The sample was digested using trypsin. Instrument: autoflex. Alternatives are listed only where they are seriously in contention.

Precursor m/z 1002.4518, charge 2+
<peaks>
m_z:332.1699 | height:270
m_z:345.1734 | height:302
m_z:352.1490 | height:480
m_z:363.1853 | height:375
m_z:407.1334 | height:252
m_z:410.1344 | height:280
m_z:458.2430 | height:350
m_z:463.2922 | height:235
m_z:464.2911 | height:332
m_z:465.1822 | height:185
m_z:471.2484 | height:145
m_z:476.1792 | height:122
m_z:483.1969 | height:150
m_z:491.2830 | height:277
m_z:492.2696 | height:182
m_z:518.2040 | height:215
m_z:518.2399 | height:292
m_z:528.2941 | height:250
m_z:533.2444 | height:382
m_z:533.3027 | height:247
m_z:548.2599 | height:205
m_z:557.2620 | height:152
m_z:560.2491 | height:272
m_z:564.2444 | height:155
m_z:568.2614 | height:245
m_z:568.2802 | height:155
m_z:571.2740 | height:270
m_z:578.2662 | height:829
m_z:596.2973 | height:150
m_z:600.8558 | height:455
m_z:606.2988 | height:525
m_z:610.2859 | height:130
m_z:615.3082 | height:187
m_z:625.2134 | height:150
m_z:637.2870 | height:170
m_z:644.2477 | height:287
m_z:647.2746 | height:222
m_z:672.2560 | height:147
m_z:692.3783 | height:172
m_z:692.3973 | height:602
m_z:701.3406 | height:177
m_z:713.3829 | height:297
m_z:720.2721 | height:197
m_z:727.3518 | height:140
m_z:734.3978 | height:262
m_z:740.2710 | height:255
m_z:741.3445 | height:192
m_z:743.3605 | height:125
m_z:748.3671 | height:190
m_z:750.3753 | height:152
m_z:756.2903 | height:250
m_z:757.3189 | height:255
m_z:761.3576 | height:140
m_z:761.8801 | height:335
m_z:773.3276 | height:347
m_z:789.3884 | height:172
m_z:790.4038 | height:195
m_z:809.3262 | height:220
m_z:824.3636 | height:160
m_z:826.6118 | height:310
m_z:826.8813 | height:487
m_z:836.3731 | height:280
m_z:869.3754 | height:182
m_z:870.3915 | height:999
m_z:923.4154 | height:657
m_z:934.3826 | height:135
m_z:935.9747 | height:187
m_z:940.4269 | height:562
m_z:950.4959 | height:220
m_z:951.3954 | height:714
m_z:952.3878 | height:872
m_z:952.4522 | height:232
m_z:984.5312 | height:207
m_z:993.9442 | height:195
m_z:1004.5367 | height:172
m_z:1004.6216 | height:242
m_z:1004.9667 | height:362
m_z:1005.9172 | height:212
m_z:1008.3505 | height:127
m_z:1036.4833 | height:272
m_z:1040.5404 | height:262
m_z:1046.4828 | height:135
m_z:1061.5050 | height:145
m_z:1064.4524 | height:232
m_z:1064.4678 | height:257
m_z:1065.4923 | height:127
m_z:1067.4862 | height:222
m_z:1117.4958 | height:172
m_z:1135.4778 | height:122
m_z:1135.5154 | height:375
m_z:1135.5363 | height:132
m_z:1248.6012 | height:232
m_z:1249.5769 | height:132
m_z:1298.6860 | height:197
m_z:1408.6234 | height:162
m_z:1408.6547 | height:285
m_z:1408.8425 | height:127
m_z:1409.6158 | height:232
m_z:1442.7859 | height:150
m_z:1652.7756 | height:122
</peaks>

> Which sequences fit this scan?
TYSMIC(+57.02)LAIDDDDKTDK [near certain, 99%]

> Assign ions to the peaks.
m/z 345.17: y3-H2O
m/z 352.15: b3
m/z 363.19: y3
m/z 458.24: internal-IC(+57.02)LA
m/z 465.18: b4-H2O
m/z 483.20: b4
m/z 491.28: y4
m/z 568.26: y10++
m/z 578.27: b5-H2O
m/z 606.30: y5
m/z 761.36: y13++
m/z 826.88: y14++
m/z 836.37: y7
m/z 869.38: b7
m/z 870.39: y15++
m/z 940.43: b8
m/z 951.40: y8
m/z 993.94: prec-NH3++
m/z 1046.48: y9-H2O
m/z 1064.47: y9
m/z 1117.50: y10-H2O
m/z 1135.52: y10
m/z 1248.60: y11
m/z 1408.62: y12
m/z 1409.62: y12 13C
m/z 1652.78: y14